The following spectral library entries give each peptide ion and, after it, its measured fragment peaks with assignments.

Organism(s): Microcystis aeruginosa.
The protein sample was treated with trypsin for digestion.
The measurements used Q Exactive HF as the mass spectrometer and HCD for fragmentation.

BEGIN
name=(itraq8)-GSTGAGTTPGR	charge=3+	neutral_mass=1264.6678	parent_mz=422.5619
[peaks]
101.0713 21
102.0552 3
110.0717 4
112.0868 15 imm(R-NH3)
129.0661 8
129.1026 4
131.0818 4
134.0912 3
136.3510 3
139.0863 3
141.0663 3
141.0932 19
141.1028 5
145.0999 16
145.1101 6
147.1081 16
152.6080 5
153.0654 5
153.1086 92
157.0976 5
158.0813 10
158.0925 16 y1-NH3
159.1033 18
160.0879 61
161.1100 7
161.8089 3
162.0944 15
163.0980 100
163.1106 11
165.0998 6 y3++
165.1172 5
166.1014 20
172.1077 7
175.1189 63 y1
176.1122 3
185.0918 13
194.1246 5
197.1289 4
199.1078 4
200.1013 4
201.1823 27
203.1835 14
205.1901 4
206.6182 7 y4-H2O++
210.0865 5
212.1026 5
214.1189 4
215.1135 6 y2-NH3
219.1927 15
223.2497 4
230.6447 4
232.1407 8 y2
240.6140 5
243.6505 4
246.1558 6
252.6563 4
254.2479 3
257.6481 20
272.1620 19
276.6479 3
286.1570 21
291.1754 4
303.1744 4
305.2093 5 cleaved tag
312.1648 18 y3-NH3
318.6918 4
329.1928 65 y3
362.2321 38 b1
380.2425 21
406.2055 23
430.2402 18 y4
475.2716 4
492.4696 4
505.2772 4
531.2872 8 y5
570.2979 4 y6-H2O
571.3074 13
588.3103 25 y6
589.3217 28 b4-H2O
590.3136 4
607.3326 5 b4
716.3549 4
END
Confidence: 0.99

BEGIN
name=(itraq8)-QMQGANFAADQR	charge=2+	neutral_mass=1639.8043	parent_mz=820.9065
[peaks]
101.0713 3 imm(Q)
104.0530 2 imm(M)
110.0715 2
112.0871 3 imm(R-NH3)
122.0634 3
139.0863 3
141.0930 6
141.1017 4
143.0996 7
143.1090 2
145.0998 5
145.1102 5
147.1087 8
149.1163 4
157.0971 1
157.1085 2 y1-H2O
158.0810 1
158.0923 5 y1-NH3
159.1040 3
160.0877 18
161.1101 3
162.0944 5
163.0980 25
163.1109 3
165.1178 2
166.1015 7
169.0968 2
175.1189 21 y1
201.1830 15
203.1835 8
205.1900 4
219.1933 8
221.1940 3
223.2012 1
244.0925 2 DQ internal
252.0979 2
267.1564 2
268.1402 4
269.1233 3
285.1665 5 y2-H2O
286.1500 12 y2-NH3
289.1609 3
303.1408 1
303.1771 100 y2
304.2232 2
305.2097 6 cleaved tag
322.2365 2
323.2198 2
346.1237 3
383.1682 1
384.1518 2
401.1786 2 y3-NH3
405.2723 6 a1
418.2054 2 y3
420.2381 2
432.2663 2
433.2675 34 b1
444.2923 3
451.3131 2
489.2423 2 y4
501.2101 2
511.2513 1
520.2573 4
529.2645 2
536.3159 4 a2
541.2737 2
560.2759 3 y5
564.3073 8 b2
581.3332 2
664.3707 2 a3
692.3666 7 b3
707.3511 2 y6
749.3855 3 b4
760.3160 2
768.4200 5
792.4332 2
812.3979 3 precursor-NH3++
892.4252 2 y8
893.4281 2 y8 13C
934.4659 6 b6
949.4453 7 y9
1060.4858 4 y10-NH3
1077.5138 5 y10
1081.5332 3 b7
1087.4961 1
1152.5684 2 b8
1208.5477 11 y11
1218.5295 3
1318.5925 2
1319.5852 7
1336.6028 10
1338.6111 7
1494.6777 2
1496.6908 2
1498.7043 2
1499.6869 2
END
Confidence: 0.99

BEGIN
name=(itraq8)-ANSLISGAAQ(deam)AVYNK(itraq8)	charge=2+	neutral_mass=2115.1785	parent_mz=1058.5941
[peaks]
101.0878 5
103.0883 4
129.1022 4
136.0759 10 imm(Y)
139.0866 17
141.0931 31
141.1025 11
143.1001 57
145.0999 26
145.1094 41
147.1091 38
149.1165 16
157.0969 6
159.1039 11
160.0878 4
161.1105 20
162.0943 6
163.0977 7
163.1108 11
165.1176 7
166.1014 4
175.1191 6
187.1260 4
188.1107 8
188.1506 5
190.1513 4
201.0866 8
201.1830 100
203.1834 53
205.1900 25
219.1934 58
221.1940 25
223.2010 10
251.1417 6
265.1397 6
304.2278 12
305.2090 34 cleaved tag
328.1412 4
330.1472 5
348.2493 4 a1
362.2299 17
376.2451 49 b1
376.2842 5
388.2811 4
404.2780 33
418.2939 5
450.3142 5
451.3151 85 y1
462.2946 5 a2
465.2733 7
490.2889 27 b2
491.2834 8
493.2713 10
549.3229 11 a3
552.3627 5
559.3087 13 b3-H2O
565.3575 17 y2
566.3430 19
577.3211 30 b3
622.3106 8
637.3790 5
662.4111 16 a4
672.3944 18 b4-H2O
673.3895 7
690.4050 40 b4
728.4210 20 y3
737.3423 21
765.4387 4
775.4938 4 a5
794.3636 9
803.4896 37 b5
827.4895 13 y4
852.4703 6
872.5092 6 b6-H2O
879.4481 5
890.5266 9 b6
898.5253 7 y5
907.4489 7
929.5296 4 b7-H2O
947.5490 7 b7
1000.5844 4
1009.5266 4
1018.5779 17 b8
1022.4695 14
1027.5709 11 y6
1050.0765 4 precursor-NH3++
1089.6111 16 b9
1094.6057 4
1098.5968 6 y7
1150.5299 9
1226.6533 7 y9
1235.6523 3
1289.7021 8 b11
1290.6886 4
1313.6953 10 y10
1378.7423 4
1388.7358 5
1711.8085 4
1811.9407 8
1813.8776 4
END
Confidence: 0.99